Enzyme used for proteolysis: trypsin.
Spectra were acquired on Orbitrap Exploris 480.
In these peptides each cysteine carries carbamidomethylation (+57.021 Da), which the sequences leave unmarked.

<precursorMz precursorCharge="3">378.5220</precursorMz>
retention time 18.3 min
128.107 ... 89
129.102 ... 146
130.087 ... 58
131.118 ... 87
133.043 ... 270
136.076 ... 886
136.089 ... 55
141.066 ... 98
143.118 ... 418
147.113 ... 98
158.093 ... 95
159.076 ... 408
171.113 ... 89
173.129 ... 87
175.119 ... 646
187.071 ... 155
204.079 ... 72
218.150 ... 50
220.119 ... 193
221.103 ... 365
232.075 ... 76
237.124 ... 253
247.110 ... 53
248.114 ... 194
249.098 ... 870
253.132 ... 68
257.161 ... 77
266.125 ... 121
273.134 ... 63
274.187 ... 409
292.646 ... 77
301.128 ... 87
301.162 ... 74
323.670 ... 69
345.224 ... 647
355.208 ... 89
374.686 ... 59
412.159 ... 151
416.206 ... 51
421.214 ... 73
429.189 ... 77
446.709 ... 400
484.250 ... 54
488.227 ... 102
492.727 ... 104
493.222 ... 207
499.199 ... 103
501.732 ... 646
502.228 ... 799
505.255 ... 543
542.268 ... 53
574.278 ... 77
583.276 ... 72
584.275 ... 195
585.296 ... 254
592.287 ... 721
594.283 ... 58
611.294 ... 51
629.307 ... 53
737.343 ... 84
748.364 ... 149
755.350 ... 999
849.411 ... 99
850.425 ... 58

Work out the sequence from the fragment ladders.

Taking the precursor at m/z 378.5220 with its charge of 3+, we get a neutral mass of 1132.544 Da.

y series, C-terminal end first, starting from the mass of water plus a proton (19.018):
y1 175.119: +156.101 = R
y2 274.187: +99.068 = V
y3 345.224: +71.037 = A
y4 505.255: +160.031 = C(+57.02)
y5 592.287: +87.032 = S
y6 755.350: +163.063 = Y
From the last y ion up to MH+: 378.20 = a gap of unknown composition

The b ladder begins at 1.007 (a proton) and is read from the N-terminus:
b? 542.268: +541.261 = a gap of unknown composition
b? 629.307: +87.039 = S

Result: [378.20 Da]YSCAVR, incomplete where a mass is shown.

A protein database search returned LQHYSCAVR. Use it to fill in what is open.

Gap 378.20 -> LQH (378.202)
Whole peptide: calculated 1132.545 Da, measured 1132.544.

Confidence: 0.99
Annotation: 755.350 = y6; 136.076 = imm(Y); 502.228 = y8-NH3++; 592.287 = y5; 345.224 = y3; 175.119 = y1; 501.732 = y8-H2O++; 505.255 = y4; 143.118 = int. AV-CO; 274.187 = y2; 446.709 = y7++; 133.043 = imm(C(cam)); 266.125 = int. QH; 488.227 = y4-NH3; 158.093 = y1-NH3; 171.113 = int. AV; 301.128 = int. HY; 737.343 = y6-H2O; 574.278 = y5-H2O; 429.189 = int. QHY; 257.161 = y2-NH3; 232.075 = int. CA; 204.079 = int. CA-CO; 253.132 = y4++; 273.134 = int. HY-CO; 629.307 = b5; 542.268 = b4; 611.294 = b5-H2O